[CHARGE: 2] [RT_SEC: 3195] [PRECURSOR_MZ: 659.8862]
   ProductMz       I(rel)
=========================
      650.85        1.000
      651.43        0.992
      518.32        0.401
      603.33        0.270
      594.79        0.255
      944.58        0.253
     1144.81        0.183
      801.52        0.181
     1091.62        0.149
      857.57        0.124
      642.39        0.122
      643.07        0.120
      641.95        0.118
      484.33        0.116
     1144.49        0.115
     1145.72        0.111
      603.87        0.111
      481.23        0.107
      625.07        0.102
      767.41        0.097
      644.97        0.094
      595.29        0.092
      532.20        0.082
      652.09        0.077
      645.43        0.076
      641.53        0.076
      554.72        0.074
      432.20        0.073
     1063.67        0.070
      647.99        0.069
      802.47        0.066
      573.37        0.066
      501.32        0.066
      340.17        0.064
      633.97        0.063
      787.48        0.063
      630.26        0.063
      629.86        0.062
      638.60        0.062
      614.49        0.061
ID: LPFSSLRPVFR
Assignment confidence: 99%
Modifications: none
Chemical formula: C63H99N17O14
Intensity explained: 52%
Backbone bonds with an ion: 7 of 10
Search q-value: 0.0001
Observed mass: 1317.758 Da
Residues the ladder does not order: P8-F10
Peak labels:
| m/z | ion |
|---|---|
| 340.17 | b3-H2O |
| 481.23 | y8(2+) |
| 501.32 | y4-NH3 |
| 518.32 | y4 |
| 532.20 | b5 |
| 554.72 | y9(2+) |
| 603.33 | y10(2+) |
| 645.43 | b6 |
| 650.85 | precursor-H2O(2+) |
| 787.48 | y6 |
| 801.52 | b7 |
| 802.47 | b7+i |
| 857.57 | y7-NH3 |
| 944.58 | y8-NH3 |
| 1091.62 | y9-NH3 |
| 1144.81 | b10 |
| 1145.72 | b10+i |

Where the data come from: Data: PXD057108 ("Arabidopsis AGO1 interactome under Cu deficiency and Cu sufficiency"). Biological source: Arabidopsis thaliana. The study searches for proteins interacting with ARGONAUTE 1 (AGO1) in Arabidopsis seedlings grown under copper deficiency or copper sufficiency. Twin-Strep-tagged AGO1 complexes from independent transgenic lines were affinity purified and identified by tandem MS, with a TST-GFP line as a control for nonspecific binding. Seedlings grown 12 days on Cu-sufficient or Cu-deficient plates; TST-AGO1 complexes purified on Strep-Tactin XT; short SDS-PAGE, in-gel trypsin digestion, C18 desalting; nanoLC C18 60 min gradient, Orbitrap Fusion positive DDA Top50 with CID ion-trap MS/MS. Digestion protease: trypsin. Data were collected with CID fragmentation on Orbitrap Fusion. Expect fragment mass errors of up to 0.5 m/z.